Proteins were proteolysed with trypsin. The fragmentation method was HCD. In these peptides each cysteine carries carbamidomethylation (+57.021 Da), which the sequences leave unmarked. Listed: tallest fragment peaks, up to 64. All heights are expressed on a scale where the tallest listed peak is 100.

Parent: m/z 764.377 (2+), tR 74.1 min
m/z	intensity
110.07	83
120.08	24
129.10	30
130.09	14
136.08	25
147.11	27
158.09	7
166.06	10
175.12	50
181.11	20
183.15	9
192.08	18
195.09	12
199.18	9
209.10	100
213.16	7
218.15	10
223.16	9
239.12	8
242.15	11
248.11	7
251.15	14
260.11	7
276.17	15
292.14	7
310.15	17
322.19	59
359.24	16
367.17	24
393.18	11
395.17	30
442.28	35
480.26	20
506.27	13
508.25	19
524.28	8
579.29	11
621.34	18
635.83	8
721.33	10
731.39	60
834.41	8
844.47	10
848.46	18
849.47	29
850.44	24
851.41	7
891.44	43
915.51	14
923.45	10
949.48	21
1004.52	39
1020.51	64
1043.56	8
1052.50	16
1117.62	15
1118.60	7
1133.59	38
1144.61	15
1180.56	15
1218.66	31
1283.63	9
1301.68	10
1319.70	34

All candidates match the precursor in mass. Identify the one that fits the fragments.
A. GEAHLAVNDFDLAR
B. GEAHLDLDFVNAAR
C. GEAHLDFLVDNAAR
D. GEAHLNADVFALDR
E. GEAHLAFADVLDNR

A, that is, GEAHLAVNDFDLAR.

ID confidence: fairly high, 90%
Interpreted peaks:
* 110.07 = H immonium
* 1020.51 = y9
* 322.19 = internal AHL
* 175.12 = y1
* 1133.59 = y10
* 395.17 = b4
* 120.08 = F immonium
* 367.17 = a4
* 949.48 = y8
* 480.26 = a5
* 508.25 = b5
* 621.34 = y5
* 359.24 = y3
* 579.29 = b6
* 635.83 = y11++
* 158.09 = y1-NH3